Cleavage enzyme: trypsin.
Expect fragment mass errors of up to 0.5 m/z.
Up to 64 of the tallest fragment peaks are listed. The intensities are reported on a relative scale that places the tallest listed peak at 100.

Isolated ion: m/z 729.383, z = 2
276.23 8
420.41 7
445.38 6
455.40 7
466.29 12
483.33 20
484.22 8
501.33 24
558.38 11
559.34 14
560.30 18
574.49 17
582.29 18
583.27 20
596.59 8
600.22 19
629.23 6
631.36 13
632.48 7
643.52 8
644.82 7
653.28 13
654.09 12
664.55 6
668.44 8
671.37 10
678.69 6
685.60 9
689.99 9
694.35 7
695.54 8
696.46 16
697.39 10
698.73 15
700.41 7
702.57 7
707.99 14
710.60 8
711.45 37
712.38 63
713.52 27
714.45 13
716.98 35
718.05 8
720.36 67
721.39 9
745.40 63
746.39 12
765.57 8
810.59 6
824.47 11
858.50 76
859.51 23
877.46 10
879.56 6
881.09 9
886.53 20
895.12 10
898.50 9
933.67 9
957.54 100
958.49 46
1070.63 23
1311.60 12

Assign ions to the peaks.
mz,ion
445.38,y4+
560.30,y5+
631.36,y6+
745.40,y7+
858.50,y8+
957.54,y9+
1070.63,y10+
501.33,b5+
600.22,b6+
898.50,b9+
1311.60,b13+
483.33,b5-H2O+
582.29,b6-H2O+
583.27,b6-NH3+
696.46,b7-NH3+
720.36,parent-H2O++
632.48,y6+ iso1
697.39,b7-NH3+ iso1
746.39,y7+ iso1
859.51,y8+ iso1
958.49,y9+ iso1

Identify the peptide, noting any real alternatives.
GNDTIVINADNLAK
Match probability: 99%
Other contenders: none in contention

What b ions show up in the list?
b5, b6, b9 and b13.